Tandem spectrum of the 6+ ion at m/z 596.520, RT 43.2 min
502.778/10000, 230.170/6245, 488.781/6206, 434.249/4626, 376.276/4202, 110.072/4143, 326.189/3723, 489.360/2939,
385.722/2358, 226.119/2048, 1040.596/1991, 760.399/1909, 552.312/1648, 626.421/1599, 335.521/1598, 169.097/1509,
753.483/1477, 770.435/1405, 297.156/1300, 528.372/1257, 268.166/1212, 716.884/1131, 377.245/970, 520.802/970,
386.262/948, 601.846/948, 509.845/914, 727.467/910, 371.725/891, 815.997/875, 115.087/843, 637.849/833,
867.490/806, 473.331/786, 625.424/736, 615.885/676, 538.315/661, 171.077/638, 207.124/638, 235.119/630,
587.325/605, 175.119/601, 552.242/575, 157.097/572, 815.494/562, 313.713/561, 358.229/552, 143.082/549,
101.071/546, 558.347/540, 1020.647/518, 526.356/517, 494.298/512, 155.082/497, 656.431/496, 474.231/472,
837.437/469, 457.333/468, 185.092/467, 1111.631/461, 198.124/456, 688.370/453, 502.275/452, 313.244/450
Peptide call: [+229.1629]-RPASEPHVVPQAVK[+229.1629]PAVIQAPSETHIK[+229.1629]
Estimated probability: 0.90
Other contenders: none found
Mods: a TMT 6/10/11-plex tag on the N-terminus, a TMT 6/10/11-plex tag on K14 and a TMT 6/10/11-plex tag on K27
Matched intensity: 68%
Backbone bonds with an ion: 11 of 26
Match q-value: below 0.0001
Protein: Titin (Ttn, A2ASS6)
Protein positions: 753-779
Organism: Mus musculus
Measured neutral mass: 3573.076 Da
Order not fixed by the main ion series: R1-E5, P10-Q19, P21-E23
Matched peaks:
376.276 y1
489.360 y2
626.421 y3
313.713 y3²⁺
727.467 y4
1040.596 y7
520.802 y7²⁺
1111.631 y8
770.435 b5
385.722 b5²⁺
867.490 b6
434.249 b6²⁺
502.778 b7²⁺
335.521 b7³⁺
552.312 b8²⁺
601.846 b9²⁺
157.097 internal PS-CO
169.097 internal PA
185.092 internal PS
198.124 internal PQ-CO
207.124 internal PH-CO
226.119 internal PQ
235.119 internal PH
268.166 internal PAV
297.156 internal PQA
457.333 internal VK[+229.1629]
526.356 internal K[+229.1629]PA
528.372 internal AVK[+229.1629]
552.242 internal PSETH
625.424 internal AVK[+229.1629]P
656.431 internal QAVK[+229.1629]
753.483 internal PQAVK[+229.1629]
101.071 immonium Q
110.072 immonium H
230.170 intact tag

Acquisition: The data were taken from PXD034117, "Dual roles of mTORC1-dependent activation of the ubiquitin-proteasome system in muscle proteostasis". The sample comes from Mus musculus. The sample: material: skeletal muscle. Proteins were cut into peptides with trypsin. Measurements were performed with Q Exactive HF as the instrument.